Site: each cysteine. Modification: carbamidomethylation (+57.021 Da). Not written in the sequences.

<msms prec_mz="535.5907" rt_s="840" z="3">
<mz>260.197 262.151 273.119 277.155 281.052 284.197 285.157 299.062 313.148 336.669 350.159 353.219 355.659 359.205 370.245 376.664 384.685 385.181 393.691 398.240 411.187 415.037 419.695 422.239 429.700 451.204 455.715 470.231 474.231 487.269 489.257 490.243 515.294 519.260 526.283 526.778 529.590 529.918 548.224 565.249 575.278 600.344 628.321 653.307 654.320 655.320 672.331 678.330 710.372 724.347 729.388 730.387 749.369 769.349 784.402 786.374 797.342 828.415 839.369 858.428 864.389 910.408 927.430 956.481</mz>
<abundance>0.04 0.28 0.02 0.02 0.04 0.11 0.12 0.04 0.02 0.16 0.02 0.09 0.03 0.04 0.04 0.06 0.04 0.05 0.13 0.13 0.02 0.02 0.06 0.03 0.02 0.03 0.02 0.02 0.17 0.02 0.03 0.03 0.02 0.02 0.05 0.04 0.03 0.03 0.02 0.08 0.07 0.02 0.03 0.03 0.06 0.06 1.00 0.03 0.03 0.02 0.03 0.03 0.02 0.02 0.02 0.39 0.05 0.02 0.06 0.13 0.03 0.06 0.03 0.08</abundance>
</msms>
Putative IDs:
  QLQHYADALNTHHG: 90%
Modifications: none | Intensity explained: 13% | Source protein: RedA (redA, Q5U9F8) | Taxon: Myxococcus xanthus | Order not shown by the fragments: Q1-A6, H12-G14
Fragment assignments: y5 (565.25) | b8-17 (910.41) | b7-17 (839.37) | b7-18(2+) (419.70) | parent-17(3+) (529.92) | b4-17 (490.24) | b5-17 (653.31) | parent-18(3+) (529.59) | b4-18 (489.26) | b8 (927.43) | y8 (864.39) | y4 (451.20) | y6 (678.33) | y3 (350.16) | b6-17 (724.35) | y5-17 (548.22) | y7 (749.37)

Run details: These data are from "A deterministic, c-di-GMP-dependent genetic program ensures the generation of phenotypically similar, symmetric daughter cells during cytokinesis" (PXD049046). In terms of species, the sample is from Myxococcus xanthus. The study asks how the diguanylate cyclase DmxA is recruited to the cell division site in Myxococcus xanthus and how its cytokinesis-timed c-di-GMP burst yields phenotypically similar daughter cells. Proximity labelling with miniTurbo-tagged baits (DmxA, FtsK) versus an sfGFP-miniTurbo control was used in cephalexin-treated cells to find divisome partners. The sample: material: cells; treatment: biotin 100 µM and cephalexin 35 µg/ml; time: 4 h; medium: 1% CTT liquid medium; extract: streptavidin enrichment of biotinylated proteins, on-bead tryptic digest. Digestion enzyme: trypsin. Recorded with HCD fragmentation (instrument: Orbitrap Exploris 480).